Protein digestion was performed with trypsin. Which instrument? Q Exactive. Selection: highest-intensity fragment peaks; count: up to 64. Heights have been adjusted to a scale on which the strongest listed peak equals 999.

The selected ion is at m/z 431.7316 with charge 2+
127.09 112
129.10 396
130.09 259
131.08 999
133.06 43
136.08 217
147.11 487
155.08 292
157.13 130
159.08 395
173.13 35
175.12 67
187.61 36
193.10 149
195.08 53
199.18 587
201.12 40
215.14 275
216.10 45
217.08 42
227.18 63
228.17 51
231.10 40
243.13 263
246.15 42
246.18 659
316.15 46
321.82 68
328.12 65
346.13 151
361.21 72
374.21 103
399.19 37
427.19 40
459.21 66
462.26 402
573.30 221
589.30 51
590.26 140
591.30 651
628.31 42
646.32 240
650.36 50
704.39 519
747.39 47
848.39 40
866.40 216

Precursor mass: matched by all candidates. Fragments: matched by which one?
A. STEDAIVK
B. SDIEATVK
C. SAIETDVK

SAIETDVK, candidate C.

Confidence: confident
Annotated peaks:
mz,ion
147.11,y(1)+
246.18,y(2)+
361.21,y(3)+
462.26,y(4)+
591.30,y(5)+
704.39,y(6)+
159.08,b(2)+
129.10,y(1)-H2O+
130.09,y(1)-NH3+
228.17,y(2)-H2O+
131.08,a(2)+
215.14,int(IE-CO)
217.08,int(TD)
231.10,int(ET)
243.13,int(IE)
316.15,int(TDV)
328.12,int(ETD-H2O)
346.13,int(ETD)
459.21,int(IETD)